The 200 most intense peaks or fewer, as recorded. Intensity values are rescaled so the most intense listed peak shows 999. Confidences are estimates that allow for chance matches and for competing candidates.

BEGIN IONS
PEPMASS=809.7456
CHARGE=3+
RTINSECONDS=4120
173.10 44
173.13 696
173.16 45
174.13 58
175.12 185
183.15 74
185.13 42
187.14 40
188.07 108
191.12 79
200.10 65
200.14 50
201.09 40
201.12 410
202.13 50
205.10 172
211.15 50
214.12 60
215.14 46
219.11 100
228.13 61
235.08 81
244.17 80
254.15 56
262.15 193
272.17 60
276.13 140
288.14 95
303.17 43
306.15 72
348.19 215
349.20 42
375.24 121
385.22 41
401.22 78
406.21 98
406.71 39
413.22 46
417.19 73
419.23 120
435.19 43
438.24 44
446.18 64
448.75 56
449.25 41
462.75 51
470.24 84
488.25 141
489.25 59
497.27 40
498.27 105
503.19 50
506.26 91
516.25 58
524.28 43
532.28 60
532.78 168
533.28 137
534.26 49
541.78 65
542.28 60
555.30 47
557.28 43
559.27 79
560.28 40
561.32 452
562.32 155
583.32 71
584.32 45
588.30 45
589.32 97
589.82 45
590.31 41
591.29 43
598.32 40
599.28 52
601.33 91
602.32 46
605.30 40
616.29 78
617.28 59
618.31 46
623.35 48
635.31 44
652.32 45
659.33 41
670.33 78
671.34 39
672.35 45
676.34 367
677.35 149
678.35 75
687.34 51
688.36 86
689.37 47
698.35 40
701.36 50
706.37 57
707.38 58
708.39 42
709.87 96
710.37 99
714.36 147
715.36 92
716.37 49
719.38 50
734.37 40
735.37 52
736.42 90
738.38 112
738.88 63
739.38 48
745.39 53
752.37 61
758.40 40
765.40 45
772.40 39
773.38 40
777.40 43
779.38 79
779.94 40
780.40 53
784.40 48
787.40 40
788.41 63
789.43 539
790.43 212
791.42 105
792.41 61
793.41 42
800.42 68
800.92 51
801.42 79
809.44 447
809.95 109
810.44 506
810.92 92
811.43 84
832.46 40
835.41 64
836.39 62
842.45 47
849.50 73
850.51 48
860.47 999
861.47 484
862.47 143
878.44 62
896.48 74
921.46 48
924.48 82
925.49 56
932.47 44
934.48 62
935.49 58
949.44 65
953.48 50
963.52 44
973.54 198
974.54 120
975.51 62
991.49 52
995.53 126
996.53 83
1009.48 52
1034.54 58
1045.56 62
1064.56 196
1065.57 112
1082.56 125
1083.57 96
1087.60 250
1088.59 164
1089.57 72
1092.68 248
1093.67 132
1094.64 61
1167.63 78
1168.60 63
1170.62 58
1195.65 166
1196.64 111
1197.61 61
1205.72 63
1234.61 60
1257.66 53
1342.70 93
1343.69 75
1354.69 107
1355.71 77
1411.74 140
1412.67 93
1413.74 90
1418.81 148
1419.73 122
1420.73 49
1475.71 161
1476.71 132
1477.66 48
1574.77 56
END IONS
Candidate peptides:
#1 TVFASISM[Oxidation]VGPSM[Oxidation]NLALDWISR 0.99
Modifications: oxidation on M8 and oxidation on M13 | Elemental formula: C107H171N27O33S2 | Monoisotopic mass: 2426.1974 Da | Precursor mass error: +7.2 ppm | Organism: Homo sapiens
Peak labels: 175.12 y1, 262.15 y2, 375.24 y3, 561.32 y4, 676.34 y5, 789.43 y6, 860.47 y7, 973.54 y8, 1087.60 y9, 1234.61 y10, 709.87 y12^2, 1475.71 y13, 738.38 y13^2, 1574.77 y14, 201.12 b2, 348.19 b3, 419.23 b4, 506.26 b5, 706.37 b7, 772.40 y6-NH3, 842.45 y7-H2O, 1257.66 y11-CH4SO, 652.32 y11-H2O^2, 701.36 y12-NH3^2, 1411.74 y13-CH4SO, 779.38 y14-NH3^2, 401.22 b4-H2O, 488.25 b5-H2O, 601.33 b6-H2O, 688.36 b7-H2O, 835.41 b8-H2O, 934.48 b9-H2O, 991.49 b10-H2O, 173.13 a2, 788.41 precursor-CH4SO^3, 185.13 LA internal, 191.12 FA-CO internal, 200.14 NL-CO internal, 219.11 FA internal, 228.13 NL internal, 235.08 SM[Oxidation] internal, 288.14 FAS-H2O internal, 306.15 FAS internal, 435.19 SISM[Oxidation] internal, 446.18 PSM[Oxidation]N internal, 174.13 a2 isotope, 202.13 b2 isotope, 349.20 b3 isotope, 489.25 b5-H2O isotope, 562.32 y4 isotope, 677.35 y5 isotope, 678.35 y5 2nd isotope, 710.37 y12^2 isotope, 738.88 y13^2 isotope, 739.38 y13^2 2nd isotope, 790.43 y6 isotope, 861.47 y7 isotope, 862.47 y7 2nd isotope, 935.49 b9-H2O isotope, 974.54 y8 isotope, 1476.71 y13 isotope

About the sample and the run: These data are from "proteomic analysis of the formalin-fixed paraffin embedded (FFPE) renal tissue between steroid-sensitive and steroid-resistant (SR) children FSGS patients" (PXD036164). Sample origin: Homo sapiens. Sample conditions: material: kidney biopsy, formalin-fixed paraffin-embedded; clinical group: focal segmental glomerulosclerosis (children). The sample was digested using trypsin. The instrument was Q Exactive HF, and the fragmentation method was HCD.